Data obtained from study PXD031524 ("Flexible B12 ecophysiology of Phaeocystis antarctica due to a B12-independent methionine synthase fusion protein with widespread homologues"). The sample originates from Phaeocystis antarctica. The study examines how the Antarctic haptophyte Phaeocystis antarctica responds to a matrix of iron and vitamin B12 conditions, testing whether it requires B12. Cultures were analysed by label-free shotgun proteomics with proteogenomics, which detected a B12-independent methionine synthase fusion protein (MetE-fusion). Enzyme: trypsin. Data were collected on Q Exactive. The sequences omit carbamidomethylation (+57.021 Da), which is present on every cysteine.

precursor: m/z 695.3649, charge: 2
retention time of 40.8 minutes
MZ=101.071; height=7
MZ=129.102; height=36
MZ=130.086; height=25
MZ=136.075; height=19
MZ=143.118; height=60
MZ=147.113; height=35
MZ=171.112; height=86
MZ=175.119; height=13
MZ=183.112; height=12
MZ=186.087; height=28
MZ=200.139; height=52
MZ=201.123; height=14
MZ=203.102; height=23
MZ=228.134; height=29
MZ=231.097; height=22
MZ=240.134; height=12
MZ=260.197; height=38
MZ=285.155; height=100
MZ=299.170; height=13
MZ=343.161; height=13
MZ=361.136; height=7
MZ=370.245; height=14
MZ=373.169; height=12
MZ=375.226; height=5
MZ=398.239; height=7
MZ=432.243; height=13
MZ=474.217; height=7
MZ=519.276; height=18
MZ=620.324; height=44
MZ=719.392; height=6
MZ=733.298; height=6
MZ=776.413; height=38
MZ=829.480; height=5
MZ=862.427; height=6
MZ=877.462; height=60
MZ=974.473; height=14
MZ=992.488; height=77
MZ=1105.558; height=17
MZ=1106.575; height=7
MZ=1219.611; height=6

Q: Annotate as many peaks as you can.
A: [(147.11, "y1"), (260.20, "y2"), (375.23, "y3"), (432.24, "y4"), (519.28, "y5"), (620.32, "y6"), (719.39, "y7"), (776.41, "y8"), (877.46, "y9"), (992.49, "y10"), (1219.61, "y12"), (171.11, "b2"), (285.16, "b3"), (398.24, "b4"), (129.10, "y1-H2O"), (130.09, "y1-NH3"), (974.47, "y10-H2O"), (143.12, "a2"), (370.25, "a4"), (183.11, "int VT-H2O"), (186.09, "int AN"), (200.14, "int NL-CO"), (201.12, "int VT"), (228.13, "int NL"), (299.17, "int ANL"), (343.16, "int NLD"), (361.14, "int TSGD"), (373.17, "int DTGV")]

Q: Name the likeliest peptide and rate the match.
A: VANLDTGVTSGDIK
Match confidence: confident, 99%